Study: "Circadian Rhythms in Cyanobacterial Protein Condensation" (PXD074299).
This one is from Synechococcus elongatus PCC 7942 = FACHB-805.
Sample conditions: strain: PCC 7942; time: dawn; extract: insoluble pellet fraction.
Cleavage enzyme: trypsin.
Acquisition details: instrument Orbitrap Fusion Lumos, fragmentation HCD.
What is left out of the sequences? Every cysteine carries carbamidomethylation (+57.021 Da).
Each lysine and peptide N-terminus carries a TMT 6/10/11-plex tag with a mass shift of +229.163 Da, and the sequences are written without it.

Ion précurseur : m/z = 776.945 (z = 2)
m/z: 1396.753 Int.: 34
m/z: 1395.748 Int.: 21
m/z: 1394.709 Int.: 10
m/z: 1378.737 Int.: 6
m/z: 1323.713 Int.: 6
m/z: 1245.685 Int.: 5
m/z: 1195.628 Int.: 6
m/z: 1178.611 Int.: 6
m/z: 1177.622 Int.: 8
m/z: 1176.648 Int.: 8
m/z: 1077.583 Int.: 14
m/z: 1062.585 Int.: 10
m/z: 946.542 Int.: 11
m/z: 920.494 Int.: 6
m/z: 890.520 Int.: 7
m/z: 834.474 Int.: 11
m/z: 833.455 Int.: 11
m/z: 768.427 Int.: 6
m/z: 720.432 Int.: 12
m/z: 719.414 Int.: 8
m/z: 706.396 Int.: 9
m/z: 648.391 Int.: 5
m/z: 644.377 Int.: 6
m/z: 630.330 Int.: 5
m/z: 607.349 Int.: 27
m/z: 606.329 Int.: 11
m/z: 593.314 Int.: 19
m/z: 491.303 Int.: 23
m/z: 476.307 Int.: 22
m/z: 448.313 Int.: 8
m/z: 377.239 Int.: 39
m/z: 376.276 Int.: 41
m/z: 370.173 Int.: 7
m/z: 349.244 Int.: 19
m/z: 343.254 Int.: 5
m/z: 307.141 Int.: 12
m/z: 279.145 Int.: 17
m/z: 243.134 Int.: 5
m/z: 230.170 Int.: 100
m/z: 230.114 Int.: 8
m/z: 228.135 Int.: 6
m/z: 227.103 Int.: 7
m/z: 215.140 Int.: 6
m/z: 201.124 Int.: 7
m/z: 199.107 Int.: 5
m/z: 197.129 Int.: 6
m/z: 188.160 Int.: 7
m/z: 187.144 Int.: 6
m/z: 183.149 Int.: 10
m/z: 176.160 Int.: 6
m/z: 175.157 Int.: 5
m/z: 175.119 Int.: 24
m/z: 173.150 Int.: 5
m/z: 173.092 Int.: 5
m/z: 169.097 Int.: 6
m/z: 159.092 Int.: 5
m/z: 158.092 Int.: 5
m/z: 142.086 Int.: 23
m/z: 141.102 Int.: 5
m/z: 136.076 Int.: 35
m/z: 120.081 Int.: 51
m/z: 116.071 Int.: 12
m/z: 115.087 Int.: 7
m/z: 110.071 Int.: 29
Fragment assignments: y1 +K (376.276); y2 +D (491.303); y3 +D (606.329); y4 +L (719.414); y5 +N (833.455); y6 +L (946.542); y7 +M (1077.583); y8 +V (1176.648); b1 +F (377.239); b2 +V (476.307); b3 +M (607.349); b4 +L (720.432); b5 +N (834.474); b7 +LD (1062.585); b8 +D (1177.622); a1 (349.244); a2 (448.313); parent-NH3++ (768.427); imm F (120.081); cleaved tag (230.170); b8 iso1 (1178.611)
Ranking:
#1 FVMLNLDDK - high
Formula: C65[13C]8H119N13[15N]2O19S
Calculated monoisotopic mass: 1551.8736 Da
Matched intensity: 51%
Backbone bonds with an ion: 8 of 8
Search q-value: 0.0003
From protein: Valine--tRNA ligase (valS, Q5N3J4)
Location: 610-618
Precursor neutral mass: 1551.875 Da
Order taken from the database: none